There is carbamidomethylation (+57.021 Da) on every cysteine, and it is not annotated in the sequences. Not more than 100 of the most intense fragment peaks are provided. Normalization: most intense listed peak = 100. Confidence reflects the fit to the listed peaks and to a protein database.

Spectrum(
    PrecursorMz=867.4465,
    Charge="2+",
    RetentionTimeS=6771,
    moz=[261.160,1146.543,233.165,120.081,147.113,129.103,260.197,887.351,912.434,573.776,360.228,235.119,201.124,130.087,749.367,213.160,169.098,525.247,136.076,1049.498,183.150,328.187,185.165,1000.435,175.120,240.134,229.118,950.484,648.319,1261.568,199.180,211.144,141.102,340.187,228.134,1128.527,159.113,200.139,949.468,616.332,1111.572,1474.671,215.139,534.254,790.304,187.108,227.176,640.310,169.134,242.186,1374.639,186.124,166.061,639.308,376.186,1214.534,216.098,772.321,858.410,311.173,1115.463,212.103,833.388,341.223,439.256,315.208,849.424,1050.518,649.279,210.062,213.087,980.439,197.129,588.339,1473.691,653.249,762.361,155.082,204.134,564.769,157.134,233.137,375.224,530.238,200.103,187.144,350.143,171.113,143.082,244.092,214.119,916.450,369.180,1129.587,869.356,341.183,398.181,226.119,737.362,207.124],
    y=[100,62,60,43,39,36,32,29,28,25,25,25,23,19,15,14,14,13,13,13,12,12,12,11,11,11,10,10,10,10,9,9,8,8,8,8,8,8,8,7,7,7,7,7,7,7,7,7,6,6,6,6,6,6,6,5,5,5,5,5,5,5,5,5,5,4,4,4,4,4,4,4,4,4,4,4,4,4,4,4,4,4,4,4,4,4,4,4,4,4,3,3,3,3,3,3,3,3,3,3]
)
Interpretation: FLVLDPHYTGSEDIK
Certainty: 0.99
Modified residues: none | Elemental formula: C80H120N18O25 | Monoisotopic mass: 1732.8672 Da | Share of listed intensity explained: 63% | Cleavages seen: 11 of 14 | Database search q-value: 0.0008 | Protein match: Ufm1-specific protease (odr-8, Q94218) | Residues: 541-555 | Neutral mass: 1732.878 Da | Order not shown by the fragments: F1-L2, G10-E12
Matched peaks:
ion	m/z
y1 +K	147.113
y2 +I	260.197
y3 +D	375.224
y6 +GSE	648.319
y7 +T	749.367
y8 +Y	912.434
y9 +H	1049.498
y9++	525.247
y10 +P	1146.543
y10++	573.776
y11 +D	1261.568
y12 +L	1374.639
y13++ +V	737.362
b2 +FL	261.160
b3 +V	360.228
b5 +LD	588.339
b13	1474.671
y1-H2O	129.103
y1-NH3	130.087
y2-H2O	242.186
y10-H2O	1128.527
y10-H2O++	564.769
a2	233.165
LV-CO internal	185.165
LD-CO internal	201.124
PH-CO internal	207.124
DP internal	213.087
LV internal	213.160
LD internal	229.118
PH internal	235.119
VLD internal	328.187
DPH internal	350.143
PHY internal	398.181
immonium F	120.081
immonium Y	136.076

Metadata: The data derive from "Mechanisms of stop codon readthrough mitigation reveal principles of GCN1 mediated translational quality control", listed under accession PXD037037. Species listed for the study: Caenorhabditis elegans and Homo sapiens. The digesting enzyme was trypsin. Spectra from Q Exactive HF, fragmentation method HCD.